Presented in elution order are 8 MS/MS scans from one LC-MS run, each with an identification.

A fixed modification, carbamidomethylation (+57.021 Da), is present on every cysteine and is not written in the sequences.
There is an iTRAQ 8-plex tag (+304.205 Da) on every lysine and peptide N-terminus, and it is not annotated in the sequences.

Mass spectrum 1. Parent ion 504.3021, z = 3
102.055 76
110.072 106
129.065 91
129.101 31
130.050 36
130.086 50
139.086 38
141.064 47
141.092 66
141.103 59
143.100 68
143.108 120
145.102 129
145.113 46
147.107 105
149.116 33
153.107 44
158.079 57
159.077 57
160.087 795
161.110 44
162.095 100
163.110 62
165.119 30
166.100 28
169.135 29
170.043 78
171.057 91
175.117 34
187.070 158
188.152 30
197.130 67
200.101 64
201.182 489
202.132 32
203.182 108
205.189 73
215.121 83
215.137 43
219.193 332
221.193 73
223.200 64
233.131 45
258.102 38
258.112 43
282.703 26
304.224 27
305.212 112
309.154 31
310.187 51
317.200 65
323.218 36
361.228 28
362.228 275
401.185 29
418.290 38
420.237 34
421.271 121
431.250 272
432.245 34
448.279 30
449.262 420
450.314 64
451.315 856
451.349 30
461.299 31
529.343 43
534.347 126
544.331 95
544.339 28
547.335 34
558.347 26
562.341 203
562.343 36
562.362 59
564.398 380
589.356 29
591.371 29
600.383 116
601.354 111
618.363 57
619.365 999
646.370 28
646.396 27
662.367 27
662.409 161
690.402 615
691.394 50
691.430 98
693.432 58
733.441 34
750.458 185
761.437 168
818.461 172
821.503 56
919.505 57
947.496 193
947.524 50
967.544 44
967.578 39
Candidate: GSLGAAGELK
Match confidence: confident, 99%
Annotated peaks:
m/z 619.37: b4
m/z 451.32: y1
m/z 690.40: b5
m/z 449.26: b2
m/z 564.40: y2
m/z 362.23: b1
m/z 431.25: b2-H2O
m/z 947.50: b8
m/z 750.46: y4
m/z 818.46: b7
m/z 761.44: b6
m/z 662.41: a5
m/z 187.07: int. GE
m/z 534.35: a3
m/z 421.27: a2
m/z 305.21: tag ion
m/z 601.35: b4-H2O
m/z 129.07: int. GA
m/z 102.06: immonium E
m/z 200.10: int. GAA
m/z 693.43: y3
m/z 159.08: int. GE-CO
m/z 919.51: a8
m/z 821.50: y5
m/z 562.34: b3
m/z 733.44: y4-NH3
m/z 591.37: a4
m/z 544.34: b3-H2O
m/z 282.70: y2++

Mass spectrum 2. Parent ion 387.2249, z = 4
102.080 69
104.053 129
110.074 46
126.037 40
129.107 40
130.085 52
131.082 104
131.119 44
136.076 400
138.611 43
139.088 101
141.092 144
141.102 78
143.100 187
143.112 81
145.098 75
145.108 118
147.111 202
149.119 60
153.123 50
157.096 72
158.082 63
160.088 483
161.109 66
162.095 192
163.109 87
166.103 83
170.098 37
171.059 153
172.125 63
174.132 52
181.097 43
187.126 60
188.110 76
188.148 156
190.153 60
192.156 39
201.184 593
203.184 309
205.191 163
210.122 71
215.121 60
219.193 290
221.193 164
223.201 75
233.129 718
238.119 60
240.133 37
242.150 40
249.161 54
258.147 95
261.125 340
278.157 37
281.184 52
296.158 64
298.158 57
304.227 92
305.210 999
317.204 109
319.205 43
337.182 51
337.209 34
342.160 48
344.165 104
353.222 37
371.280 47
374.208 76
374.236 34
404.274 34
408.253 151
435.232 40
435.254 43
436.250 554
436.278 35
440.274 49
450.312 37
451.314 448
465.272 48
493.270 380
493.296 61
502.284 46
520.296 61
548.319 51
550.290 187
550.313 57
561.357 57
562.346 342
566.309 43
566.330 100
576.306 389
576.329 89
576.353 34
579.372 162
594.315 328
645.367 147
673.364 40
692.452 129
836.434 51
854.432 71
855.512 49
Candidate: MGTPYLQK
Match confidence: confident, 99%
Annotated peaks:
m/z 305.21: tag ion
m/z 436.25: b1
m/z 451.31: y1
m/z 136.08: immonium Y
m/z 576.31: b3-H2O
m/z 493.27: b2
m/z 562.35: y2-NH3
m/z 594.32: b3
m/z 579.37: y2
m/z 408.25: a1
m/z 104.05: immonium M
m/z 692.45: y3
m/z 854.43: b5
m/z 855.51: y4
m/z 465.27: a2
m/z 673.36: b4-H2O

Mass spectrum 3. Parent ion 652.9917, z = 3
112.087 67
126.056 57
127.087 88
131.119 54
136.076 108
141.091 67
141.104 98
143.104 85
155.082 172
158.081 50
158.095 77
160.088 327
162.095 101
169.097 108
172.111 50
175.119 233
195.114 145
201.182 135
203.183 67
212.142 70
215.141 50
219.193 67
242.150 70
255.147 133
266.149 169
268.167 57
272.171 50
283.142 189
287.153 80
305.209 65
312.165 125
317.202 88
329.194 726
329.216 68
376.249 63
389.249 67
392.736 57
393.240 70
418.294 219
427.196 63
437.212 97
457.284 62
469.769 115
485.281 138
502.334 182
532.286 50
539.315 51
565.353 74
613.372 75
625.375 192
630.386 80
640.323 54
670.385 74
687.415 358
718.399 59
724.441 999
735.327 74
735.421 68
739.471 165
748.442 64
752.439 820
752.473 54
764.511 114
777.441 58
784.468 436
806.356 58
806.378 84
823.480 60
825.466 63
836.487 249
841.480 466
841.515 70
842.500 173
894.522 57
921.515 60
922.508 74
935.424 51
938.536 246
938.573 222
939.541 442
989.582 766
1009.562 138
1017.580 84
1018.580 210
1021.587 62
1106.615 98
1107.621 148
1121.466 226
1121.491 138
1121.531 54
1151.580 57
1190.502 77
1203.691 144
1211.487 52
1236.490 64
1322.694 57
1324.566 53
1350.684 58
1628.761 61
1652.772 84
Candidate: IFRDGEEAGAYDGPR
Match confidence: confident, 99%
Annotated peaks:
m/z 329.19: y3
m/z 836.49: b4
m/z 175.12: y1
m/z 418.29: b1
m/z 1121.49: y11
m/z 255.15: y2-NH3
m/z 312.17: y3-NH3
m/z 136.08: immonium Y
m/z 806.38: y8
m/z 158.10: y1-NH3
m/z 565.35: b2
m/z 735.33: y7
m/z 112.09: immonium R-NH3
m/z 305.21: tag ion
m/z 1236.49: y12
m/z 427.20: y4-NH3
m/z 1628.76: b12
m/z 1350.68: b10
m/z 1322.69: a10
m/z 1151.58: b7
m/z 640.32: b9++
m/z 935.42: y9
m/z 272.17: y2

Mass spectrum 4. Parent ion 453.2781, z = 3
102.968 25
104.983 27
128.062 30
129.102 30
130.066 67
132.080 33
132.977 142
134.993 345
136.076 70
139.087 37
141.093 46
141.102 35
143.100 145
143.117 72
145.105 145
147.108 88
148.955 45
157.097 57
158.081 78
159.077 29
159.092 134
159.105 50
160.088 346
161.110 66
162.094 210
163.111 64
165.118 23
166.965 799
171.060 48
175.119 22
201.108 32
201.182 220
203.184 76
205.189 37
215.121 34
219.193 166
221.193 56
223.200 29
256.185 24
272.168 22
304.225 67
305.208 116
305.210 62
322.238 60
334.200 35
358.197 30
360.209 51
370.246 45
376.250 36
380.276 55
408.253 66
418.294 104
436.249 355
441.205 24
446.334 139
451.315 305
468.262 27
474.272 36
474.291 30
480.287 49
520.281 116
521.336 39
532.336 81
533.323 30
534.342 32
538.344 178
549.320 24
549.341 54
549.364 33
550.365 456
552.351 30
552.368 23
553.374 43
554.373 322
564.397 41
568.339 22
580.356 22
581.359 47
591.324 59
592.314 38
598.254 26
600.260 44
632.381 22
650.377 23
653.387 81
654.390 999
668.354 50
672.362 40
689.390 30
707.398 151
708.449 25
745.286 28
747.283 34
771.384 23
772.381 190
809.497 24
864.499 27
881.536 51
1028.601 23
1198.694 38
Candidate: MITGLSK
Match confidence: probable, 90%
Annotated peaks:
m/z 436.25: b1
m/z 451.32: y1
m/z 538.34: y2
m/z 707.40: b4
m/z 408.25: a1
m/z 305.21: tag ion
m/z 521.34: a2
m/z 689.39: b4-H2O
m/z 708.45: y4
m/z 809.50: y5
m/z 650.38: b3

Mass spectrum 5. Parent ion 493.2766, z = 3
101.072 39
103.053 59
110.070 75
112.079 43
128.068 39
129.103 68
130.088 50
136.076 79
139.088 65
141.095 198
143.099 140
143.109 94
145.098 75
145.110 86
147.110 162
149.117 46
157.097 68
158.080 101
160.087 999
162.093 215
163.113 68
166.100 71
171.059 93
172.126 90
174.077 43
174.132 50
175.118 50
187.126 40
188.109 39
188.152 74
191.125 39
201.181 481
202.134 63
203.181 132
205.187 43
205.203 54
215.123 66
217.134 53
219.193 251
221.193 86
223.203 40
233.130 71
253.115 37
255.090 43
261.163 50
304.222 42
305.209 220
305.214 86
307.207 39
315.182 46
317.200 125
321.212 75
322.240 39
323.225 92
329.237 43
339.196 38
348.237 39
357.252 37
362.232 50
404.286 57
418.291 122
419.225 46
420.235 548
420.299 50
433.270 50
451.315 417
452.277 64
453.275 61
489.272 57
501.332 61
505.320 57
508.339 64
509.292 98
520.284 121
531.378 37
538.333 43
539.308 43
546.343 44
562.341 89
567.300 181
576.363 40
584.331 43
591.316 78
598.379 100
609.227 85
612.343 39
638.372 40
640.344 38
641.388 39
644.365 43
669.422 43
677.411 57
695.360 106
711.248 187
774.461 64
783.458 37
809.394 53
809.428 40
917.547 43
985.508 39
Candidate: DFQNAFK
Match confidence: confident, 99%
Annotated peaks:
m/z 420.24: b1
m/z 451.32: y1
m/z 305.21: tag ion
m/z 567.30: b2
m/z 695.36: b3
m/z 598.38: y2
m/z 809.39: b4
m/z 539.31: a2
m/z 669.42: y3
m/z 783.46: y4

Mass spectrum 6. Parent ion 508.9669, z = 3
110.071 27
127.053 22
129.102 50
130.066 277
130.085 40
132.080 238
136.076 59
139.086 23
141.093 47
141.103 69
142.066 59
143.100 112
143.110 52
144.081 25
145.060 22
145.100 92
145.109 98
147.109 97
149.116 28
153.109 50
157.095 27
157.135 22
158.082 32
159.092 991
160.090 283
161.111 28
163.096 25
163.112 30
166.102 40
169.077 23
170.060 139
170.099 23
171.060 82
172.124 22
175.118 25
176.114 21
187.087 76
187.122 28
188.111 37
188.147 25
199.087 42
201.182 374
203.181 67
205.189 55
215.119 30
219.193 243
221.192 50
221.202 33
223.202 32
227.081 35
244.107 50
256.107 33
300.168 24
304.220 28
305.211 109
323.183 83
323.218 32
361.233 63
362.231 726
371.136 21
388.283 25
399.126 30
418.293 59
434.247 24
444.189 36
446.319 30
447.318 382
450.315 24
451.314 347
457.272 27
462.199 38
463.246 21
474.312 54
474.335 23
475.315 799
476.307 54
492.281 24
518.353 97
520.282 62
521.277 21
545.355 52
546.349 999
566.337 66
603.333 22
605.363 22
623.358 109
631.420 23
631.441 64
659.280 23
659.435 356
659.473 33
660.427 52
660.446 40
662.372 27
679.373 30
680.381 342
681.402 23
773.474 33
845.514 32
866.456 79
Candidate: GIALWGGDK
Match confidence: confident, 99%
Annotated peaks:
m/z 546.35: b3
m/z 159.09: immonium W
m/z 475.32: b2
m/z 362.23: b1
m/z 447.32: a2
m/z 659.44: b4
m/z 451.31: y1
m/z 680.38: y4
m/z 305.21: tag ion
m/z 623.36: y3
m/z 518.35: a3
m/z 866.46: y5
m/z 566.34: y2
m/z 631.44: a4
m/z 244.11: int. WG
m/z 845.51: b5
m/z 662.37: y4-H2O
m/z 300.17: int. LW

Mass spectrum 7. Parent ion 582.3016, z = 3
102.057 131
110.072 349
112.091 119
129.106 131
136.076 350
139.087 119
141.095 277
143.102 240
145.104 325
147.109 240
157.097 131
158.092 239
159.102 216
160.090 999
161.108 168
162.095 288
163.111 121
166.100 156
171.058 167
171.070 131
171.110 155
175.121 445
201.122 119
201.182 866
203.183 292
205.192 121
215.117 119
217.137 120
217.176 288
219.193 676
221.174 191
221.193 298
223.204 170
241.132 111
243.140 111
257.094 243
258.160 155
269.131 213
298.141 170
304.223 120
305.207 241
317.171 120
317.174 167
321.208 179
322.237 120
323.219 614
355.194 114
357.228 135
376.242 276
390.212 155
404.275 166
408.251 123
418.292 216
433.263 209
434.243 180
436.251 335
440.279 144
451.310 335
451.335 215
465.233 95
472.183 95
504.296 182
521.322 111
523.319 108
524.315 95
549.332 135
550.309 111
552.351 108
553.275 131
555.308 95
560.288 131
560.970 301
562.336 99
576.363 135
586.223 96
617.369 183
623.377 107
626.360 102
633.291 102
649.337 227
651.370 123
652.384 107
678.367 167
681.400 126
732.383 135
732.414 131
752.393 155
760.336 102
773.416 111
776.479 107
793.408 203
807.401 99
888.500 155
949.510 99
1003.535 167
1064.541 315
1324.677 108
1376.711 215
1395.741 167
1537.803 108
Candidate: MLEDRDLFVM(ox)R
Match confidence: probable, 90%
Annotated peaks:
m/z 175.12: y1
m/z 436.25: b1
m/z 1064.54: b6
m/z 560.97: prec-CH4SO+++
m/z 158.09: y1-NH3
m/z 793.41: b4
m/z 504.30: y4-CH4SO
m/z 1003.54: y8-CH4SO
m/z 678.37: b3
m/z 888.50: y7-CH4SO
m/z 549.33: b2
m/z 408.25: a1
m/z 1324.68: b8
m/z 949.51: b5

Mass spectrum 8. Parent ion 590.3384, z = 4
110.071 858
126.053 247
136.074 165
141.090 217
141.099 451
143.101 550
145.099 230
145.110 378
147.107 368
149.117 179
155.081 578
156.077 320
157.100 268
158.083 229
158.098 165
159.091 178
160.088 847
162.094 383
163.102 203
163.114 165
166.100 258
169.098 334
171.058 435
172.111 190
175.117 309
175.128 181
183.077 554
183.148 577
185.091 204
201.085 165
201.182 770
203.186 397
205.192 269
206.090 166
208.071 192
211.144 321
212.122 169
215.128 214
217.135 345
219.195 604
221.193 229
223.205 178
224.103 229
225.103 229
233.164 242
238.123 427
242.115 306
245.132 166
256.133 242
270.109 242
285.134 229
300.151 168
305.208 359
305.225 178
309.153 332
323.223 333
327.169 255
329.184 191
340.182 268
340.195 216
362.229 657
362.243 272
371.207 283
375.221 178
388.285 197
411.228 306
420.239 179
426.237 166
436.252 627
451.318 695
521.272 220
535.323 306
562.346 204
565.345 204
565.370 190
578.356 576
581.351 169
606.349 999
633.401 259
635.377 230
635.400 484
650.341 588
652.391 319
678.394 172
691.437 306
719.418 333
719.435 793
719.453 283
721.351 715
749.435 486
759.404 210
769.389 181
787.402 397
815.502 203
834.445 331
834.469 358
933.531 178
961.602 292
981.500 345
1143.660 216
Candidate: GPFLPASAVAPIPSPSNK
Match confidence: confident, 99%
Annotated peaks:
m/z 606.35: b3
m/z 719.44: b4
m/z 451.32: y1
m/z 362.23: b1
m/z 578.36: a3
m/z 749.44: y4
m/z 305.21: tag ion
m/z 652.39: y3
m/z 691.44: a4
m/z 635.38: y3-NH3
m/z 1143.66: y8
m/z 565.37: y2
m/z 375.22: y4++
m/z 933.53: y6

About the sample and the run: Taxonomy: Mus musculus. Conditions of this sample: material: cultured fibroblast cells; time: 24 h treatment; medium: DMEM with 10% fetal bovine serum; mixed in run: normal NIH-3T3 and Ras-transformed NIH-3T3 cells treated with vehicle (DMSO), geldanamycin, PU-H71 or pochoxime A. The proteins had been digested by trypsin. The instrument used was TripleTOF 5600.